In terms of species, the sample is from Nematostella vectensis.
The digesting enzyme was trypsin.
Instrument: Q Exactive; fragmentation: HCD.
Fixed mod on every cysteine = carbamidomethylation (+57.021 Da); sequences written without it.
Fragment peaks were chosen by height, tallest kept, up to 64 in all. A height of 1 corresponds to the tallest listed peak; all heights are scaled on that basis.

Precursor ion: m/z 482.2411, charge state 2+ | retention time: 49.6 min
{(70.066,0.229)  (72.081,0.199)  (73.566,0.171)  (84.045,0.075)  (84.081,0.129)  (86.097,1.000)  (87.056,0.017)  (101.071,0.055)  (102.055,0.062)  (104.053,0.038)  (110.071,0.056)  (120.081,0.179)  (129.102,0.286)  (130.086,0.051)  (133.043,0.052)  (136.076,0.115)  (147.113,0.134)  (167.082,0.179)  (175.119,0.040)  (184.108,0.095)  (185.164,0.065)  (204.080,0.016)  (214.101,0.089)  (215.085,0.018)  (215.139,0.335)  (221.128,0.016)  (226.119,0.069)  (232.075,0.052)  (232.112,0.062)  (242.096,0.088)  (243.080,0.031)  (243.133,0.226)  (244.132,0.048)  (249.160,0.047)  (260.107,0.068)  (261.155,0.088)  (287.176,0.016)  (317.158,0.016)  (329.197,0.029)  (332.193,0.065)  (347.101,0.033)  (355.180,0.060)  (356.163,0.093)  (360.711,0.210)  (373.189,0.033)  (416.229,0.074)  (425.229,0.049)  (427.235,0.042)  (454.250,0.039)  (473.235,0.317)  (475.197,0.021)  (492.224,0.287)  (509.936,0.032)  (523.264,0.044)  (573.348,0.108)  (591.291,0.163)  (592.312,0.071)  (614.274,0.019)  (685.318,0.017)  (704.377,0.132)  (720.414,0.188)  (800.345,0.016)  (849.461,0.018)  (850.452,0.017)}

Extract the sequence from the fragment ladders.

Given a precursor m/z of 482.2411 and a charge of 2+, the neutral mass equals 962.468 Da.

Starting from water plus a proton (19.018), the y series reads from the C-terminus:
y1 147.113: +128.095 = K
y2 261.155: +114.042 = N
y3 332.193: +71.038 = A
y4 492.224: +160.031 = C(+57.02)
y5 591.291: +99.067 = V
y6 704.377: +113.086 = L/I
Beyond the last y ion, up to the whole peptide (MH+): 259.10 = a gap that fits C(+57.02) + V, or M + Q (order open)

Stepping through the b ions from the N-terminus, beginning from a proton (1.007):
b2 260.107: +259.100 = a gap that fits C(+57.02) + V, or M + Q (order open)
b3 373.189: +113.082 = L/I

The steps fix [259.100]LVCANK, where a mass stands for residues that they leave open. L = Leu or Ile.

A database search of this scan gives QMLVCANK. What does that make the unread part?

259.100 Da is QM, whose residues add up to 259.099.
Calculated mass 962.468 Da; observed 962.468 Da.

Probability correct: 0.99
Annotation:
  72.081 V immonium
  84.045 Q-NH3 immonium
  84.081 K-NH3 immonium
  86.097 L/I immonium
  87.056 N immonium
  101.071 a(1)
  104.053 M immonium
  129.102 y(1)-H2O
  130.086 y(1)-NH3
  133.043 C(cam) immonium
  147.113 y(1)
  204.080 internal CA-CO
  232.075 internal CA
  232.112 a(2)
  242.096 b(2)-H2O
  243.080 b(2)-NH3
  244.132 y(2)-NH3
  260.107 b(2)
  261.155 y(2)
  332.193 y(3)
  355.180 b(3)-H2O
  356.163 b(3)-NH3
  373.189 b(3)
  454.250 b(4)-H2O
  473.235 p-H2O 2+
  475.197 y(4)-NH3
  492.224 y(4)
  591.291 y(5)
  614.274 b(5)-H2O
  685.318 b(6)-H2O
  704.377 y(6)
  800.345 b(7)-NH3